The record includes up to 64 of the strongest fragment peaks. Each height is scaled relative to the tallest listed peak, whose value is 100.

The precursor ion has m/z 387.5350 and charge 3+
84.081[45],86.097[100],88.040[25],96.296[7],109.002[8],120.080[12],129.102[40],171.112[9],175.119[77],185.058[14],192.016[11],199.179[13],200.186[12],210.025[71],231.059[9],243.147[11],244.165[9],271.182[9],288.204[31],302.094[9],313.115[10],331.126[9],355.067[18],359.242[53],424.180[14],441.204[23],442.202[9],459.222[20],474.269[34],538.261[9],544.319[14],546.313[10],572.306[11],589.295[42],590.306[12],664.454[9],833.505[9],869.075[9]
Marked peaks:
175.119: y1 +R
288.204: y2 +L
359.242: y3 +A
474.269: y4 +D
589.295: y5 +D
243.147: b2 +KN
459.222: b4 +ES
572.306: b5 +L
313.115: int(NES-H2O)
331.126: int(NES)
84.081: imm K-NH3
86.097: imm L/I
88.040: imm D
Sequences that fit:
- KNESLDDALR (0.99)
Modifications: none | Chemical formula: C47H81N15O19 | Precursor error: -0.1 ppm | Intensity explained: 56% | Bonds covered: 7 of 9 | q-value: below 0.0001 | Source protein: Small ribosomal subunit protein bS21 (rpsU, P66524) | Protein positions: 8-17 | Organism: Streptococcus pneumoniae | Observed mass: 1159.583 Da | Residues the ladder does not order: K1-N2, E3-S4

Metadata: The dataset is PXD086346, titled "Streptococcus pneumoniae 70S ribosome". Sample: Streptococcus pneumoniae TIGR4. The sample: strain: TIGR4; material: purified 70S ribosome; genotype: wild type; extract: in-gel trypsin digest, three gel slices. The proteins were cleaved with trypsin. Mass spectrometer: Q Exactive HF.